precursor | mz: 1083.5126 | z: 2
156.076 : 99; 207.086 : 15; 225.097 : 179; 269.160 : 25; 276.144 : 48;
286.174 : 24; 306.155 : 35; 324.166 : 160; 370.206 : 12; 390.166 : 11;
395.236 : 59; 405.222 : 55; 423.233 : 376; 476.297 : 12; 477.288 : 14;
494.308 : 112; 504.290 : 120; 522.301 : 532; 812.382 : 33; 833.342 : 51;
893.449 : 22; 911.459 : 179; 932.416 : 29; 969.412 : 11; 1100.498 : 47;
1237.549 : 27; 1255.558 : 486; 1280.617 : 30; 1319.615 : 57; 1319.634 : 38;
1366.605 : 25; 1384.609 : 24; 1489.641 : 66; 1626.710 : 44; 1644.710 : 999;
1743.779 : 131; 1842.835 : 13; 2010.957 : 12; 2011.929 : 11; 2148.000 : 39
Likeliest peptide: HSVVVPYEPPEVGSDCTTIH - very high, 99%
Calculated mass: 2165.0099 Da; Share of listed intensity explained: 90%; Cleavages seen: 11 of 19; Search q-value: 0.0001; Source protein: Cellular tumor antigen p53 (TP53, P04637); Protein positions: 214-233; Protein's organism: Homo sapiens; Termini: one end was not made by the enzyme
Explained peaks:
156.076 : 99 y1; 207.086 : 15 b2-18; 225.097 : 179 b2; 269.160 : 25 y2; 276.144 : 48 n/a;
286.174 : 24 int SVV; 306.155 : 35 b3-18; 324.166 : 160 b3; 370.206 : 12 y3; 390.166 : 11 int PYE;
395.236 : 59 a4; 405.222 : 55 b4-18; 423.233 : 376 b4; 476.297 : 12 n/a; 477.288 : 14 n/a;
494.308 : 112 a5; 504.290 : 120 b5-18; 522.301 : 532 b5; 812.382 : 33 n/a; 833.342 : 51 y8;
893.449 : 22 b8-18; 911.459 : 179 b8; 932.416 : 29 y9; 969.412 : 11 n/a; 1100.498 : 47 n/a;
1237.549 : 27 y12-18; 1255.558 : 486 y12; 1280.617 : 30 n/a; 1319.615 : 57 n/a; 1319.634 : 38 n/a;
1366.605 : 25 n/a; 1384.609 : 24 y13; 1489.641 : 66 n/a; 1626.710 : 44 y15-18; 1644.710 : 999 y15;
1743.779 : 131 y16; 1842.835 : 13 y17; 2010.957 : 12 b19; 2011.929 : 11 n/a; 2148.000 : 39 n/a

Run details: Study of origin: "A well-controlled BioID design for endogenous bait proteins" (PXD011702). Biological source: Homo sapiens. Sample details: strain: HCT116; material: cells; treatment: doxorubicin and biotin; dose: doxorubicin 1 µM; biotin 50 µM; time: 24 h; medium: McCoy's 5A with dialyzed FBS; extract: streptavidin enrichment of biotinylated proteins. Digestion protease: trypsin. Mass spectrometer used: Q Exactive. Processing: isotope clusters collapsed and converted to charge 1; other peaks left as measured.